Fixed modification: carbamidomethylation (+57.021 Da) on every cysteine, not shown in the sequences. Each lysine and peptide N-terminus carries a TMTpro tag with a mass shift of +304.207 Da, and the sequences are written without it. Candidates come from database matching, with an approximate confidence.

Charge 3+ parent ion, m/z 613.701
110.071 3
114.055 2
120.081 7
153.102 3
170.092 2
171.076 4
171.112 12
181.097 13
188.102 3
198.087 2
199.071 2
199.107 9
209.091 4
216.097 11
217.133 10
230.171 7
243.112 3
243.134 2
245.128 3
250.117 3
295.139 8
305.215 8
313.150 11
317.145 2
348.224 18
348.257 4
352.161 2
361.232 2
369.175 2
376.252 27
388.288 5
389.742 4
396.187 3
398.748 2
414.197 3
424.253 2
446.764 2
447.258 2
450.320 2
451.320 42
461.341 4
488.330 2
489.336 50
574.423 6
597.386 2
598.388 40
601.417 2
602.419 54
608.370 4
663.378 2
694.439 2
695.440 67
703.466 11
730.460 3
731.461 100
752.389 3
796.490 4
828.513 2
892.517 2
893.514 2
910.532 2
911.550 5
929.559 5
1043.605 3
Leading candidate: ALLEPTNTPFK (confidence 99%)
Modified residues: only the fixed ones | Theoretical neutral mass: 1838.0799 Da | Matched intensity: 89% | Bonds covered: 10 of 10 | Precursor neutral mass: 1838.081 Da | Order not fixed by the main ion series: none
Fragment matches: 120.081 -> immonium F, 171.112 -> int PT-CO, 181.097 -> int PT-H2O, 188.102 -> int TN-CO, 198.087 -> int TN-H2O, 199.107 -> int PT, 216.097 -> int TN, 217.133 -> int PF-CO, 243.134 -> int LE, 245.128 -> int PF, 295.139 -> int PTN-H2O, 305.215 -> tag ion, 313.150 -> int PTN, 317.145 -> int TNT, 348.224 -> y3++, 348.257 -> a1, 376.252 -> b1, 389.742 -> y4-H2O++, 398.748 -> y4++, 414.197 -> int PTNT, 446.764 -> y5-H2O++, 447.258 -> y5-NH3++, 451.320 -> y1, 461.341 -> a2, 489.336 -> b2, 574.423 -> a3, 598.388 -> y2, 602.419 -> b3, 695.440 -> y3, 703.466 -> a4, 731.461 -> b4, 796.490 -> y4, 828.513 -> b5, 892.517 -> y5-H2O, 893.514 -> y5-H2O M+1, 910.532 -> y5, 911.550 -> b6-H2O, 929.559 -> b6, 1043.605 -> b7

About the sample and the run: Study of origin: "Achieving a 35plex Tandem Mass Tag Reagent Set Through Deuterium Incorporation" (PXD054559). Sample species: Homo sapiens. Proteins were cut into peptides with trypsin. Frag. method: HCD.